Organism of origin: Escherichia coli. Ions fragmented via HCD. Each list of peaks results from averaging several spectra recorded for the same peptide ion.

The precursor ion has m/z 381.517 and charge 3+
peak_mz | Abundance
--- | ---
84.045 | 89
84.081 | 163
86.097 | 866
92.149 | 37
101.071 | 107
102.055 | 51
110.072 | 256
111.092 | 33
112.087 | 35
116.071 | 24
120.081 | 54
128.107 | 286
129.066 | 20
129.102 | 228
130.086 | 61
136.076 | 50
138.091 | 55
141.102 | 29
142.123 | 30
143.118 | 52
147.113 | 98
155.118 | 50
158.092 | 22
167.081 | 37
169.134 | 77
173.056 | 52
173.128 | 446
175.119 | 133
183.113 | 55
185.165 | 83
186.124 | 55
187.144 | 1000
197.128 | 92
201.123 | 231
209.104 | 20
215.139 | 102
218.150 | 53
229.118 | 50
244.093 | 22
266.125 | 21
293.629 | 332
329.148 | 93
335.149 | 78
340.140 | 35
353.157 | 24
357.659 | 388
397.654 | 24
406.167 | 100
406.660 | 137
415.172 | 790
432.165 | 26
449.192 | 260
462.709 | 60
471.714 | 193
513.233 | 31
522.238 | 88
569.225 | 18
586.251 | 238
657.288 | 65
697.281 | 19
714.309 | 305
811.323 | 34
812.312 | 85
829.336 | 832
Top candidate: VTIN[Deamidated]GAHNC[Carbamidomethyl]R
Confidence: very strong
Alternatives: n/a
Modified residues: deamidation on N4 and carbamidomethylation on C9
Elemental formula: C45H75N17O16S
Theoretical neutral mass: 1141.5298 Da
Intensity explained: 79%
Taxon: Escherichia coli
Peak assignments: 187.144 -> TI-CO internal, 86.097 -> imm L/I, 829.336 -> y7, 415.172 -> y7(2+), 173.128 -> a2, 357.659 -> y6(2+), 293.629 -> y4(2+), 714.309 -> y6, 449.192 -> y3, 110.072 -> imm H, 586.251 -> y4, 201.123 -> b2, 471.714 -> y8(2+), 406.660 -> y7-NH3(2+), 175.119 -> y1, 101.071 -> GA-CO internal, 215.139 -> TI internal, 329.148 -> y5(2+), 197.128 -> TI-H2O internal, 522.238 -> y9(2+), 812.312 -> y7-NH3, 335.149 -> y2, 657.288 -> y5, 183.113 -> b2-H2O, 173.056 -> N[Deamidated]G internal, 229.118 -> IN[Deamidated] internal, 112.087 -> imm R-NH3, 513.233 -> y9-H2O(2+), 432.165 -> y3-NH3, 158.092 -> y1-NH3, 244.093 -> N[Deamidated]GA internal, 266.125 -> GAH internal, 209.104 -> AH internal, 129.066 -> GA internal, 697.281 -> y6-NH3, 569.225 -> y4-NH3